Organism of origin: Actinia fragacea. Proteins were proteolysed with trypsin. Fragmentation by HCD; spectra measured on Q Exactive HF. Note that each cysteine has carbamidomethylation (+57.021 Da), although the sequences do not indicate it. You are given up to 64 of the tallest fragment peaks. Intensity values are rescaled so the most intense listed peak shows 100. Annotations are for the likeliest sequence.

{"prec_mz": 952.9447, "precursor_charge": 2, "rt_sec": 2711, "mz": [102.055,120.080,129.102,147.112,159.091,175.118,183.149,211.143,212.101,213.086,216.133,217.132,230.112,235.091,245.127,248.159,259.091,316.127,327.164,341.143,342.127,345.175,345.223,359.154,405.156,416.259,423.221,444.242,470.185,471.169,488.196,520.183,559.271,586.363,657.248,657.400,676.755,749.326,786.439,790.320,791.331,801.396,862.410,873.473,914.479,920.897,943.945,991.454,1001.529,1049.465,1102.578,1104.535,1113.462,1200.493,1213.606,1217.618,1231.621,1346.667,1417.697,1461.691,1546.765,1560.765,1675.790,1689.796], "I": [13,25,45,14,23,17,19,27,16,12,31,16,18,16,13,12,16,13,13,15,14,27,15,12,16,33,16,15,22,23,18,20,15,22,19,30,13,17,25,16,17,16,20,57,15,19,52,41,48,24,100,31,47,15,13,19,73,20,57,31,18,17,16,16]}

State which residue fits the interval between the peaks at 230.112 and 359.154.
The gap equals 129.042 and corresponds to glutamate (E), which has a residue mass of 129.043.

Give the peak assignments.
102.055 → E immonium
159.091 → W immonium
175.118 → y1
212.101 → b2-H2O
213.086 → b2-NH3
230.112 → b2
259.091 → internal-EE
316.127 → internal-EW
341.143 → b3-H2O
342.127 → b3-NH3
345.223 → y3
359.154 → b3
416.259 → y4
470.185 → b4-H2O
471.169 → b4-NH3
488.196 → b4
586.363 → y6
657.248 → b5-NH3
657.400 → y7
786.439 → y8
873.473 → y9
943.945 → parent-H2O²⁺
1001.529 → y10
1102.578 → y11
1213.606 → y12-H2O
1231.621 → y12
1417.697 → y13
1675.790 → y15

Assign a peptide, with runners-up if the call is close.
QTEEWETQSEAGIAAVR, 0.90
Likely also present: LPFCDASPCSM(+15.99)AQFEK (2+), giving y1 147.112, b2 211.143, y3 423.221, b7 791.331, y9 1113.462, y10 1200.493